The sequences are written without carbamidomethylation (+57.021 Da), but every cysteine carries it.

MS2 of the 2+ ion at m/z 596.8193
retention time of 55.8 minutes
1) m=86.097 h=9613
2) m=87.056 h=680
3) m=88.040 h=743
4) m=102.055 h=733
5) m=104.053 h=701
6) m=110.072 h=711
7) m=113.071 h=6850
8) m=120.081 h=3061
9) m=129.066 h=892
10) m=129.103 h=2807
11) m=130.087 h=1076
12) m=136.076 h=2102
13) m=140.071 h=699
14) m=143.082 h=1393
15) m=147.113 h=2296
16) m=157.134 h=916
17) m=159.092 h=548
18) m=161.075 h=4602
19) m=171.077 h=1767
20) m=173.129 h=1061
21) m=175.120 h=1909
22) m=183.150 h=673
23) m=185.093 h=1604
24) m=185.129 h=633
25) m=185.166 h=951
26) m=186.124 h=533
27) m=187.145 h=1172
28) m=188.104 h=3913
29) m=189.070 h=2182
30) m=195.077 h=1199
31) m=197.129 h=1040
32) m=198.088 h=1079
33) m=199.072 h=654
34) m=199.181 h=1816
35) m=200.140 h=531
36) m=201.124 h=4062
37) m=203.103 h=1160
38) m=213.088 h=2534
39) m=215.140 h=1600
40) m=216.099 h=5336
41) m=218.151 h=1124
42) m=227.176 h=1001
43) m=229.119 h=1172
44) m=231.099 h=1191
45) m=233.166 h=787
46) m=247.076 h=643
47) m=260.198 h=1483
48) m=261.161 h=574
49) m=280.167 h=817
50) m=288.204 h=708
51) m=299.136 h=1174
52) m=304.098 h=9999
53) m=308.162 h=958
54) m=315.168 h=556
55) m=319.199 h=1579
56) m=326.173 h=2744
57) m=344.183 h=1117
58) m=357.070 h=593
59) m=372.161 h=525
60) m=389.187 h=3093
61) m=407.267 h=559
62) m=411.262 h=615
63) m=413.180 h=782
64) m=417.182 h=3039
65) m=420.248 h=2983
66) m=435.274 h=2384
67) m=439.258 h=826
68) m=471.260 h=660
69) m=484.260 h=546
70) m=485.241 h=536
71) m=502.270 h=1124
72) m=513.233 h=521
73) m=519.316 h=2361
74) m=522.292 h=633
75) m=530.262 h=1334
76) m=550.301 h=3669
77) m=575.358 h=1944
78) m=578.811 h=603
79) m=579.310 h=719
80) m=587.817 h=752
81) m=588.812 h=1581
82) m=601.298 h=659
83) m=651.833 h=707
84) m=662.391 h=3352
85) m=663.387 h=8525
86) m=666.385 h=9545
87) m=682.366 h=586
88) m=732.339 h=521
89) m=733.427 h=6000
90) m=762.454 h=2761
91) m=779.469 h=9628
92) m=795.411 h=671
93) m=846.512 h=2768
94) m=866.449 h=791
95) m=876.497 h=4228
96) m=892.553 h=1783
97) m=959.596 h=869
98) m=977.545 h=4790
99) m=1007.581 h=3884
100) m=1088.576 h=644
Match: NTTNVIDFLR [0.99]
Molecular formula: C52H85N15O17
Share of listed intensity explained: 30%
Bond coverage: 8 of 9
Order not fixed by the main ion series: N1-T2
Peak identities:
- 86.097: imm(L/I)
- 663.387: y5
- 216.099: b2
- 977.545: y8
- 876.497: y7
- 188.104: a2
- 550.301: y4
- 120.081: imm(F)
- 762.454: y6
- 435.274: y3
- 175.120: y1
- 530.262: b5
- 299.136: b3-H2O
- 198.088: b2-H2O
- 413.180: b4-H2O
- 587.817: precursor-H2O++
- 88.040: imm(D)
- 288.204: y2
- 87.056: a1
- 199.072: b2-NH3
- 315.168: internal TNV
- 513.233: b5-NH3
Probable co-eluting peptide: ETLLASPAFLK, charge 2, m/z 595.34; its peaks: y1 147.113, b2 231.099, y2 260.198, b3 344.183, y3 407.267, y5 575.358, y6 662.391, y7 733.427, y8 846.512, y9 959.596

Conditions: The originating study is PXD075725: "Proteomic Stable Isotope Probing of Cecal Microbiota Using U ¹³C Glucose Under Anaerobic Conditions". Experimental condition: organism: mouse cecal microbiota; treatment: 100% U-13C glucose labelling; medium: deoxygenated M9 medium with 0.3 g/L sodium thioglycolate; setting: anaerobic incubation. The digest was prepared with trypsin. For these measurements the instrument was Orbitrap Fusion Lumos and fragmentation was done by HCD.